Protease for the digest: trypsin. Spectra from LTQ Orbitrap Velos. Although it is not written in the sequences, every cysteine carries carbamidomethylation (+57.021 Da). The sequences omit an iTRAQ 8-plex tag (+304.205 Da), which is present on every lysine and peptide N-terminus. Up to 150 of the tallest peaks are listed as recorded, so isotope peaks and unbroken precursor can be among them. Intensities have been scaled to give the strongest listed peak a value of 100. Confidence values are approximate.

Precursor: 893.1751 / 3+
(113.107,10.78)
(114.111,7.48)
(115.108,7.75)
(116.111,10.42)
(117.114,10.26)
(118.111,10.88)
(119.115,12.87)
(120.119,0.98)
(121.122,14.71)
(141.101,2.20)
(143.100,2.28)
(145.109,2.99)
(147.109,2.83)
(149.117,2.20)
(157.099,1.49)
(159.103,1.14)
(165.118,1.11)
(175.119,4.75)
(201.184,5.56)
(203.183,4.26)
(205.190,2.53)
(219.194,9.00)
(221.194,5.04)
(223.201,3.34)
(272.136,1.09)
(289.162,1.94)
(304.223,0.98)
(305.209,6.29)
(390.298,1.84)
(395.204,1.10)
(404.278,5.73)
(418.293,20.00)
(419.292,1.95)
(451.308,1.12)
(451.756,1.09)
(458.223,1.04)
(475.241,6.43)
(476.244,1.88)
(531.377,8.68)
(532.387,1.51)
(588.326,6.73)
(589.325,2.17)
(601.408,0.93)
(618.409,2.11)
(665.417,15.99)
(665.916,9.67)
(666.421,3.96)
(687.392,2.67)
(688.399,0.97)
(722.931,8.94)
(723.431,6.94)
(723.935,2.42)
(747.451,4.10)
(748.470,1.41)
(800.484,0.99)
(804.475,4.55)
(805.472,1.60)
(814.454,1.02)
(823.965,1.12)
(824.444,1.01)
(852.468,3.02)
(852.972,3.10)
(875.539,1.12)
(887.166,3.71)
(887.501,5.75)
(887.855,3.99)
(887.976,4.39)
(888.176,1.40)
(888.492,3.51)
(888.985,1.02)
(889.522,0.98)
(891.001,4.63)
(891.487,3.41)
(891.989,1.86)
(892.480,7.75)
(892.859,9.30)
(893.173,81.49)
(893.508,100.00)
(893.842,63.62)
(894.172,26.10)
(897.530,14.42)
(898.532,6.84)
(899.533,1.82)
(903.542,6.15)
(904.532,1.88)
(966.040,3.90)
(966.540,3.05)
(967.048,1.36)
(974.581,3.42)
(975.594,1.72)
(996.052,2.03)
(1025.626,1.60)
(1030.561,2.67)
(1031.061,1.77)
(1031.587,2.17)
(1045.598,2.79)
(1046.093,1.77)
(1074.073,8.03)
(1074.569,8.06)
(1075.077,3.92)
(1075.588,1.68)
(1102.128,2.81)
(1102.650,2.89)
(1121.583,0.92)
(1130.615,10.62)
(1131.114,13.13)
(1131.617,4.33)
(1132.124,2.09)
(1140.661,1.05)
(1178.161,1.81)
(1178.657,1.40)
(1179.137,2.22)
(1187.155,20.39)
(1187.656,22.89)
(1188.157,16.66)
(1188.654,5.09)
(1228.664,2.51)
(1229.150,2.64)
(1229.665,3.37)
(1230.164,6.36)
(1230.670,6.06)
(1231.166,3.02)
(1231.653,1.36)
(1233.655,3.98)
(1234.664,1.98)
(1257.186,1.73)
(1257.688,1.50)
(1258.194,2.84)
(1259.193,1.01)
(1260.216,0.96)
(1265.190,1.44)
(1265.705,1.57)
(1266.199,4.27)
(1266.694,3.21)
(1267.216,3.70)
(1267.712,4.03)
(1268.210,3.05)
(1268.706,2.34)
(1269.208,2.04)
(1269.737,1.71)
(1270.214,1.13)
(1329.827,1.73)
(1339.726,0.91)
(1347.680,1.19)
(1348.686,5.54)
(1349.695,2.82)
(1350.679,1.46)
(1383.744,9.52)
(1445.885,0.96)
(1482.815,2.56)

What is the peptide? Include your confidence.
LLSEGVAGSDDKPLVIWNR 99%

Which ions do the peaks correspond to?
reporter 113.107 | reporter 114.111 | reporter 115.108 | reporter 116.111 | reporter 117.114 | reporter 118.111 | reporter 119.115 | reporter 120.119 | reporter 121.122 | y1 175.119 | y2-NH3 272.136 | y2 289.162 | a1 390.298 | b1 418.293 | y3-NH3 458.223 | y3 475.241 | y3 M+1 476.244 | b2 531.377 | y4 588.326 | y4 M+1 589.325 | b3 618.409 | y8++ 665.417 | y8++ M+1 665.916 | y8++ M+2 666.421 | y5 687.392 | y5 M+1 688.399 | y9++ 722.931 | y9++ M+1 723.431 | y9++ M+2 723.935 | b4 747.451 | y6 800.484 | b5 804.475 | b5 M+1 805.472 | y11++ 823.965 | y12++ 852.468 | y12++ M+1 852.972 | parent-H2O+++ 887.166 | parent-H2O+++ M+1 887.501 | y13++ 887.976 | b12++ 891.001 | parent+++ 893.173 | parent+++ M+1 893.508 | parent+++ M+2 893.842 | parent+++ M+3 894.172 | y7 897.530 | y7 M+1 898.532 | y7 M+2 899.533 | b6 903.542 | y15++ 966.040 | y15++ M+1 966.540 | y15++ M+2 967.048 | b7 974.581 | b14++ 996.052 | y16++ 1030.561 | y16++ M+1 1031.061 | b8 1031.587 | b15++ 1045.598 | b15++ M+1 1046.093 | y17++ 1074.073 | y17++ M+1 1074.569 | y17++ M+2 1075.077 | y17++ M+3 1075.588 | b16++ 1102.128 | y18++ 1130.615 | y18++ M+1 1131.114 | y18++ M+2 1131.617 | y18++ M+3 1132.124 | b10 1233.655 | b10 M+1 1234.664 | y8 1329.827 | b11 1348.686 | b11 M+1 1349.695

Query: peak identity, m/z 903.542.
The ion at m/z 903.542 is b6, corresponding to the first 6 residues (LLSEGV), charge 1+.

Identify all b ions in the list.
b1, b2, b3, b4, b5, b6, b7, b8, b10, b11, b12, b14, b15 and b16.

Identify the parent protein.
6-phosphogluconate dehydrogenase NADP-binding domain-containing protein (PTTT1_LOCUS2294, A0A8J9X0U6), residues 20 to 38.